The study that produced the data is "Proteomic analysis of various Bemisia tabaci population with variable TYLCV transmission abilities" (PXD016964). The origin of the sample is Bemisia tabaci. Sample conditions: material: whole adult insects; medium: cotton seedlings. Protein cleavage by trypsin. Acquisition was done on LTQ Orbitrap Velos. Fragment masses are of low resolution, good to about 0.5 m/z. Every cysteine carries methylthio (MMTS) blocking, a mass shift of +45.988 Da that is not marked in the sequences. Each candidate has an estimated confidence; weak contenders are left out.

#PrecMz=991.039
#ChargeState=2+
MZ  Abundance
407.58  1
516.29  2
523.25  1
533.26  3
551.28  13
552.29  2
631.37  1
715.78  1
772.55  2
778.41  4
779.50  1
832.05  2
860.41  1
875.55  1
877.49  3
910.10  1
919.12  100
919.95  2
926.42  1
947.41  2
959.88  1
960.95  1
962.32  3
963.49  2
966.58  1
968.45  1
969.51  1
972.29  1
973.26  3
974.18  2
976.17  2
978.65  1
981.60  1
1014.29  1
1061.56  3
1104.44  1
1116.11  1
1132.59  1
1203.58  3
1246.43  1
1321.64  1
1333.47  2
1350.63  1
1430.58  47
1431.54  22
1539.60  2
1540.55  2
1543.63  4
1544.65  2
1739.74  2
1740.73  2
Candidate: GSPPVIPSNAALVFDVELR
Chance of being right: 0.99
Mods: none
Matched intensity: 79%
Bond coverage: 7 of 18
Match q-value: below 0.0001
Protein: FK506-binding protein (BEMITA_LOCUS4511, A0A9P0EZ89)
Position in protein: 464-482
Order taken from the database: P3-V5, P7-A10, A11-L12, F14-R19
Fragment ions: y6+ (778.41), y7+ (877.49), y9+ (1061.56), y13+ (1430.58), y14+ (1543.63), y14++ (772.55), y17++ (919.12), y18++ (962.32), b6+ (551.28), b13+ (1203.58), b6-H2O+ (533.26), b6+ isotope (552.29), y6+ isotope (779.50), y13+ isotope (1431.54), y14+ isotope (1544.65)